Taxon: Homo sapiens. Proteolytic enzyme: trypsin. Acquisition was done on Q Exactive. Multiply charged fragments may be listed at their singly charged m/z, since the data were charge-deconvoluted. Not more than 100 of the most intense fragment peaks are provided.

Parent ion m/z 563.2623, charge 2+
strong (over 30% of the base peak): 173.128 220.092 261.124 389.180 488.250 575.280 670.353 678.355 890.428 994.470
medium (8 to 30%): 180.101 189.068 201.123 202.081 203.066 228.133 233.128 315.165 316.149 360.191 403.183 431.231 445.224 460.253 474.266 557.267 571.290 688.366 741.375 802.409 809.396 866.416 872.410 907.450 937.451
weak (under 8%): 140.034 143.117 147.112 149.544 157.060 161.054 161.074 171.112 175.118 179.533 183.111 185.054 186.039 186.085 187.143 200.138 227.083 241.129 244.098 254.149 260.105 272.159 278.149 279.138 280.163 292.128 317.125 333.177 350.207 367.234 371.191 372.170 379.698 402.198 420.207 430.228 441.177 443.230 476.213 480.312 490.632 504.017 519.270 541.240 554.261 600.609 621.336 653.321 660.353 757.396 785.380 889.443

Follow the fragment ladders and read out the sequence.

The neutral mass calculated from the precursor m/z 563.2623 and charge 2+ is 1124.510 Da.

Here is the y series, read from the C-terminus and starting from water plus a proton (19.018):
y1 175.118: +156.100 = R
y(n) 474.266: +299.148 = possibly L/I + W
y(n) 621.336: +147.070 = F
y(n) 678.355: +57.019 = G
y(n) 809.396: +131.041 = M
y(n) 866.416: +57.020 = G
y(n) 937.451: +71.035 = A
y(n) 994.470: +57.019 = G
MH+ exceeds the last y ion by 131.05, corresponding to M

b series, read from the N-terminus, starting from a proton (1.007):
b2 189.068: +188.061 = possibly G + M, or S + T
b3 260.105: +71.037 = A
b4 317.125: +57.020 = G

What the steps support is MGAGMGF[gap 299.148]R; they leave the rest open.

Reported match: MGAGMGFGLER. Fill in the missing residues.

299.148 = GLE (calculated 299.148)
Total: 1124.511 Da calculated, 1124.510 Da from the precursor.

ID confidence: secure
Fragment assignments:
| m/z | ion |
|---|---|
| 175.118 | y1 |
| 474.266 | y4 |
| 621.336 | y5 |
| 678.355 | y6 |
| 809.396 | y7 |
| 866.416 | y8 |
| 937.451 | y9 |
| 994.470 | y10 |
| 189.068 | b2 |
| 260.105 | b3 |
| 317.125 | b4 |
| 161.074 | a2 |
| 554.261 | p-H2O^2+ |